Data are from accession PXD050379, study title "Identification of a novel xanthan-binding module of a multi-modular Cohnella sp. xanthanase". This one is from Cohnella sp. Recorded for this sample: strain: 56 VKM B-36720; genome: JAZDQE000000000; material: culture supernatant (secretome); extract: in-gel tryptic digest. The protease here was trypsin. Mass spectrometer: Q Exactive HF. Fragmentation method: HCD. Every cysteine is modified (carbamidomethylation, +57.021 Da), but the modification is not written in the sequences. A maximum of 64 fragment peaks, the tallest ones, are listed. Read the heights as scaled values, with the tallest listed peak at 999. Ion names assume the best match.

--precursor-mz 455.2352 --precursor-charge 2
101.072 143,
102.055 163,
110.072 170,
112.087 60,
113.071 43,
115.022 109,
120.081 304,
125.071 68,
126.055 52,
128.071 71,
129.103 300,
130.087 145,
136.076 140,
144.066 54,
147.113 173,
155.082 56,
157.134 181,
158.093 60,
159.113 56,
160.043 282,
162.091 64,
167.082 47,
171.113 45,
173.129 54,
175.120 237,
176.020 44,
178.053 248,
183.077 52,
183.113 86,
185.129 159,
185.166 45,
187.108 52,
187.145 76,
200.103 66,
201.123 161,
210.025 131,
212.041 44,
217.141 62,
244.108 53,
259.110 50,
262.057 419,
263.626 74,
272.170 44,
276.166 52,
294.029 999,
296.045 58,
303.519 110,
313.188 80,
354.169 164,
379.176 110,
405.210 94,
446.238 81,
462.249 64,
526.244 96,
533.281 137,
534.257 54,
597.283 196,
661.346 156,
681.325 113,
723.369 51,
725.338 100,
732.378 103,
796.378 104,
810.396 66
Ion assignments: 175.120 is y1 +R; 379.176 is y3 +GM(+15.99); 526.244 is y4 +F; 263.626 is y4(2+); 597.283 is y5 +A; 725.338 is y6 +Q; 796.378 is y7 +A; 185.129 is b2 +IA; 313.188 is b3 +Q; 158.093 is y1-17; 462.249 is y4-64; 533.281 is y5-64; 661.346 is y6-64; 732.378 is y7-64; 157.134 is a2; 101.072 is immonium Q; 112.087 is immonium R-17; 120.081 is immonium F
Sequences that fit:
#1 IAQAFGM(+15.99)R - firm, 99%
Modified residues: oxidation on M7 | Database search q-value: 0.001 | Neutral mass: 908.456 Da